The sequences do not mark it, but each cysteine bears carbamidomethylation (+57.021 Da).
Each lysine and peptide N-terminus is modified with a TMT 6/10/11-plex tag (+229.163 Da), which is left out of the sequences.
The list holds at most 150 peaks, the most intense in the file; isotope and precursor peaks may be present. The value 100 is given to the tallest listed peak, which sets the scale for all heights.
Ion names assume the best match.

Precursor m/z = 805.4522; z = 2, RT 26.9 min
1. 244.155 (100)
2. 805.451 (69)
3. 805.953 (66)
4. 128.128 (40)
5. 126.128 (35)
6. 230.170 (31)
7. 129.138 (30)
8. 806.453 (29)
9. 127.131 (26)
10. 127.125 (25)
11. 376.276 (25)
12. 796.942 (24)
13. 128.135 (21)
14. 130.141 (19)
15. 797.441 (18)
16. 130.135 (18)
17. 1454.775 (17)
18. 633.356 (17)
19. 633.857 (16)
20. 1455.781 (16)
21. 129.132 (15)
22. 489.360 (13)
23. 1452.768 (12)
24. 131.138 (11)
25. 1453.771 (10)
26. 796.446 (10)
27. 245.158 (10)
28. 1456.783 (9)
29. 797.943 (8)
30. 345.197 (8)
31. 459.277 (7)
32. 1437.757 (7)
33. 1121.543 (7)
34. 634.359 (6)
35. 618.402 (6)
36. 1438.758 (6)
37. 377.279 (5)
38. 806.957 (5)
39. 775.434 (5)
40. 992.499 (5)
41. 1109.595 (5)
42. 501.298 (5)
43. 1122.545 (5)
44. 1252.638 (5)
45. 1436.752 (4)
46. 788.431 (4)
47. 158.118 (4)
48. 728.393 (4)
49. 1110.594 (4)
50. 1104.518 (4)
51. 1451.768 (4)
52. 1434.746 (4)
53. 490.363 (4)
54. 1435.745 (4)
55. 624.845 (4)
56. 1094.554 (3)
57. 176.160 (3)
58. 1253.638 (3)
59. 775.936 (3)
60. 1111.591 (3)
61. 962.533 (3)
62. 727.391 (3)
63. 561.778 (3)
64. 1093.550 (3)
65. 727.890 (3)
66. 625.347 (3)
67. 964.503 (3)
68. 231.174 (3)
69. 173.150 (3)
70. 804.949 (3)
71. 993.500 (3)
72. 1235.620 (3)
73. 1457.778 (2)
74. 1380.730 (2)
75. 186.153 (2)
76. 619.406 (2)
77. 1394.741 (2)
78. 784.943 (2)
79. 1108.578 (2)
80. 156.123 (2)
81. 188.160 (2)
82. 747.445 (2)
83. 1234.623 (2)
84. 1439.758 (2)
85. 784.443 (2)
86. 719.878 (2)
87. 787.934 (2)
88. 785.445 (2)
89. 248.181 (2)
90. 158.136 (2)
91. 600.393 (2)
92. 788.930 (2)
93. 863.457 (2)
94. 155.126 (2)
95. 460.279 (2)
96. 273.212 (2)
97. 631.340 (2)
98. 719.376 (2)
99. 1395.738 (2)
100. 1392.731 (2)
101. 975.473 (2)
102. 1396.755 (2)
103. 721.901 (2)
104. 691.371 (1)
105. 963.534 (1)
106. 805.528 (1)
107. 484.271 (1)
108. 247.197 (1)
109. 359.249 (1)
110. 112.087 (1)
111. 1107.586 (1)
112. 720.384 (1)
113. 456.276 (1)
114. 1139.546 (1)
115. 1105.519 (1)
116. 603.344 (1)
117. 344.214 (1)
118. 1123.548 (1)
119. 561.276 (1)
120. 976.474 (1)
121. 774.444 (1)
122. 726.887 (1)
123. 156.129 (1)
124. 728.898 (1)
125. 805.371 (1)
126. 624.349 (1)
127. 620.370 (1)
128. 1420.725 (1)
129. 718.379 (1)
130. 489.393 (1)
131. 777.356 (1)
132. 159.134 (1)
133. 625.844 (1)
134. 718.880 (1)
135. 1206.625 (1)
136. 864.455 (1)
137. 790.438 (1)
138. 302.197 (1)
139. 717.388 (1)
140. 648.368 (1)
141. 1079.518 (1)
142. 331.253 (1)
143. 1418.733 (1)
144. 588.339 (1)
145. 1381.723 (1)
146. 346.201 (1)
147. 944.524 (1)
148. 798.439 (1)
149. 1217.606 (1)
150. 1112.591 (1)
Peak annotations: imm R-NH3 = 112.09 | tag reporter = 126.13 | tag reporter = 127.13 | tag reporter = 127.13 | tag reporter = 128.13 | tag reporter = 128.14 | tag reporter = 129.13 | tag reporter = 129.14 | tag reporter = 130.14 | tag reporter = 130.14 | tag reporter = 131.14 | whole tag = 230.17 | whole tag M+1 = 231.17 | b1+ = 345.20 | b1+ M+1 = 346.20 | y1-NH3+ = 359.25 | y1+ = 376.28 | y1+ M+1 = 377.28 | b2-NH3+ = 484.27 | y2+ = 489.36 | y2+ M+1 = 490.36 | b2+ = 501.30 | b7++ = 561.28 | y3-H2O+ = 600.39 | y3+ = 618.40 | y3+ M+1 = 619.41 | a3+ = 620.37 | y8-H2O++ = 624.35 | y8-NH3++ = 624.85 | y8-NH3++ M+1 = 625.35 | y8-NH3++ M+2 = 625.84 | b3-NH3+ = 631.34 | y8++ = 633.36 | y8++ M+1 = 633.86 | y8++ M+2 = 634.36 | b3+ = 648.37 | b4-H2O+ = 717.39 | y4+ = 747.45 | precursor-H2O++ = 796.45 | precursor-NH3++ = 796.94 | precursor-NH3++ M+1 = 797.44 | precursor-NH3++ M+2 = 797.94 | precursor-NH3++ M+3 = 798.44 | precursor++ = 805.45 | precursor++ M+1 = 805.95 | precursor++ M+2 = 806.45 | precursor++ M+3 = 806.96 | b5+ = 863.46 | b5+ M+1 = 864.46 | y6-H2O+ = 944.52 | y6+ = 962.53 | y6+ M+1 = 963.53 | a6+ = 964.50 | b6-NH3+ = 975.47 | b6-NH3+ M+1 = 976.47 | b6+ = 992.50 | b6+ M+1 = 993.50 | a7+ = 1093.55 | a7+ M+1 = 1094.55 | b7-NH3+ = 1104.52 | b7-NH3+ M+1 = 1105.52 | y7+ = 1109.60 | y7+ M+1 = 1110.59 | y7+ M+2 = 1111.59 | y7+ M+3 = 1112.59 | b7+ = 1121.54 | b7+ M+1 = 1122.55 | b7+ M+2 = 1123.55 | a8+ = 1206.63 | b8-NH3+ = 1217.61 | b8+ = 1234.62 | b8+ M+1 = 1235.62
ID: DRFSQEEIK, secure
PTMs: only the fixed ones; Error: +1.3 ppm; Explained intensity: 68%; Bonds covered: 7 of 8; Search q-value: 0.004; Observed mass: 1608.890 Da; Order not shown by the fragments: S4-Q5

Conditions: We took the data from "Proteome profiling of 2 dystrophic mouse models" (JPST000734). Sample origin: Mus musculus. The sample: strain: C57BL/6 background; material: tibialis anterior muscle; health: mixed: healthy and Duchenne muscular dystrophy models; time: 16 weeks of age; multiplexed genotypes: wild type, mdx, mdx52 (3 mice each); fraction: IEF fraction 59. Digestion: trypsin. The spectra come from Q Exactive, and fragmentation was by HCD.